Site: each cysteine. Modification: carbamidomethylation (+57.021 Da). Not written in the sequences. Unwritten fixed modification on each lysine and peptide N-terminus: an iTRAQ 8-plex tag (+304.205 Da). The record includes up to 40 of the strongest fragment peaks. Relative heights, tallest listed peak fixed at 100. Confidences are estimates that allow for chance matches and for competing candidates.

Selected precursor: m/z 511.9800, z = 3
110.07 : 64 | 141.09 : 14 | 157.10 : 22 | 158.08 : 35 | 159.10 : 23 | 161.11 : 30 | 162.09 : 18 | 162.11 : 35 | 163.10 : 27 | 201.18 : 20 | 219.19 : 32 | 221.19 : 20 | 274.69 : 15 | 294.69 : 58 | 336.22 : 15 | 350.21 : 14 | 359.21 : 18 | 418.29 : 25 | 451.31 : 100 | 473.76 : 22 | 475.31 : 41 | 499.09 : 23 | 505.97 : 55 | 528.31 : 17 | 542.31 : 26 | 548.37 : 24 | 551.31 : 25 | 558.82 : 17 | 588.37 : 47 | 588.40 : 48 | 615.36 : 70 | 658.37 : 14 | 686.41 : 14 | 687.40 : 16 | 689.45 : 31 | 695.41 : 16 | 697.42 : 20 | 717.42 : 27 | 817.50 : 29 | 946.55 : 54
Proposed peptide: LGITQEHK
Confidence: 99%
Modified residues: only the fixed ones
Molecular formula: C54[13C]14H116N18[15N]2O19
Theoretical neutral mass: 1532.9136 Da
Backbone bonds with an ion: 7 of 7
Precursor neutral mass: 1532.918 Da
Annotation: Imm-H = 110.07, y(2) 2+ = 294.69, y(3)-H2O 2+ = 350.21, y(3) 2+ = 359.21, b(1) = 418.29, y(1) = 451.31, y(5) 2+ = 473.76, b(2) = 475.31, precursor-H2O 3+ = 505.97, b(7) 2+ = 542.31, y(7) 2+ = 558.82, y(2) = 588.37, b(3) = 588.40, b(4) = 689.45, y(3) = 717.42, b(5) = 817.50, b(6) = 946.55

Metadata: Material from Phaeodactylum tricornutum was analysed. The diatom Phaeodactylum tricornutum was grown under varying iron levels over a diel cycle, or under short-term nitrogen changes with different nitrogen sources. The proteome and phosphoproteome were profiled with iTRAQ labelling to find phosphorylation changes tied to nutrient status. The measurements were made on LTQ Orbitrap Velos.